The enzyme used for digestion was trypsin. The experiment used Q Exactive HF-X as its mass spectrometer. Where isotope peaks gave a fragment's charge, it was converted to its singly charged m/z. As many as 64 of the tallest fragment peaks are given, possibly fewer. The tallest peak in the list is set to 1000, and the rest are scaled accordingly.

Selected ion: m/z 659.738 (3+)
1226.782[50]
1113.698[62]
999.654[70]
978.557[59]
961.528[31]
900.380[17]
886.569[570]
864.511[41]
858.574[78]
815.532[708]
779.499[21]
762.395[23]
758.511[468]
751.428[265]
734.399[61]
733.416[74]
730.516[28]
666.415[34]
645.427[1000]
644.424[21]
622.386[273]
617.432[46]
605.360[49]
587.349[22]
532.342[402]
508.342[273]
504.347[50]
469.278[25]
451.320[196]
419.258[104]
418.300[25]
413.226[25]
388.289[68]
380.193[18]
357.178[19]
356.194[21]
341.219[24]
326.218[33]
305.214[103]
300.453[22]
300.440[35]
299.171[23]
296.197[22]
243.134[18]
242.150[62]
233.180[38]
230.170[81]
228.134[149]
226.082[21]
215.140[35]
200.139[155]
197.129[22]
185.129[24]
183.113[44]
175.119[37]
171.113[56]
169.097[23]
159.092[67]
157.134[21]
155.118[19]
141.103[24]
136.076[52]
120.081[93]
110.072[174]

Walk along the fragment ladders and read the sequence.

The precursor sits at m/z 659.738 with charge 3+, so the neutral mass is 1976.192 Da.

y series, read from the C-terminus, starting from water plus a proton (19.018):
y1 451.320: +432.302 = K(+304.21)
y2 508.342: +57.022 = G
y3 622.386: +114.044 = N
y4 751.428: +129.042 = E
y5 864.511: +113.083 = L/I
y6 978.557: +114.046 = N
MH+ minus the last y ion: 998.64 = a gap (residues unknown)

b series, N-terminal residue first, counted from a proton (1.007):
b1 419.258: +418.251 = N with the terminal +304.21
b2 532.342: +113.084 = L/I
b3 645.427: +113.085 = L/I
b4 758.511: +113.084 = L/I
b5 815.532: +57.021 = G
b6 886.569: +71.037 = A
b7 999.654: +113.085 = L/I
b8 1113.698: +114.044 = N
b9 1226.782: +113.084 = L/I

Peptide matched to the spectrum: [+304.2071]-NLLIGAINIENGK[+304.2071], computed mass 1976.192 Da. The ladders do not distinguish L from I.

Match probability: 99%
Fragment ions: 157.134 is int(AI-CO), 171.113 is int(IG), 185.129 is int(AI), 200.139 is int(IN-CO), 215.140 is int(IE-CO), 228.134 is int(IN), 242.150 is int(IGA), 243.134 is int(IE), 299.171 is int(AIN), 305.214 is cleaved tag, 341.219 is int(INI), 356.194 is int(GAIN), 357.178 is int(NIE), 419.258 is b1, 451.320 is y1, 504.347 is a2, 508.342 is y2, 532.342 is b2, 605.360 is y3-NH3, 617.432 is a3, 622.386 is y3, 645.427 is b3, 730.516 is a4, 733.416 is y4-H2O, 734.399 is y4-NH3, 751.428 is y4, 758.511 is b4, 815.532 is b5, 858.574 is a6, 864.511 is y5, 886.569 is b6, 961.528 is y6-NH3, 978.557 is y6, 999.654 is b7, 1113.698 is b8, 1226.782 is b9